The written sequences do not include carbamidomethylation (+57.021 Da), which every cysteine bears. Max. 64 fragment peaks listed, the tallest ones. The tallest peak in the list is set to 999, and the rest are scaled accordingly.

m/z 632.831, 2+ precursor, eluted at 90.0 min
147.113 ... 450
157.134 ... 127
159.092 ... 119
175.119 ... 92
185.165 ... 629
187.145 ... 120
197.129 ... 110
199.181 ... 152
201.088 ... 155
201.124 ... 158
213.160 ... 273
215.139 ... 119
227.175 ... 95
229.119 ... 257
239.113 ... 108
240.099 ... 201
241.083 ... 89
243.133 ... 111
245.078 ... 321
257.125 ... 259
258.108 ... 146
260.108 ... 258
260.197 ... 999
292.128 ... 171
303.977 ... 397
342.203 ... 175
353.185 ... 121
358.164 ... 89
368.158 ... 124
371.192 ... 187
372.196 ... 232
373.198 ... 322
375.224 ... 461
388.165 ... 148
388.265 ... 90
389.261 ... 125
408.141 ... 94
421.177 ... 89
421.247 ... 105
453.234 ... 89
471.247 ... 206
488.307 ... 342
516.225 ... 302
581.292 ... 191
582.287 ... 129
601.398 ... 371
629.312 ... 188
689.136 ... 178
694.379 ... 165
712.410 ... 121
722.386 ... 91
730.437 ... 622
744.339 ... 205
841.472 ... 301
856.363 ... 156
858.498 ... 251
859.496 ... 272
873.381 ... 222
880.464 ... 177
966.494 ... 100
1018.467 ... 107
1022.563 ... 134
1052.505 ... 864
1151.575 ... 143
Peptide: IVGDWTEGLFK (98%)
PTMs: none
Chemical formula: C60H89N13O17
Calculated mass: 1263.6499 Da
Share of listed intensity explained: 20%
Cleavages seen: 5 of 10
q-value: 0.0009
Protein: NADPH oxidase 2 (CYBB, O46522)
Position in protein: 357-367
Fragment ions: 147.113 = y1, 159.092 = Imm-W, 185.165 = a2, 213.160 = b2, 694.379 = y6, 880.464 = y7, 1052.505 = y9, 1151.575 = y10

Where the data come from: The specimen is from Bos taurus. Recorded for this sample: material: hypothalamic arcuate nucleus. The proteins had been digested by trypsin. Acquisition details: instrument Q Exactive HF, fragmentation HCD.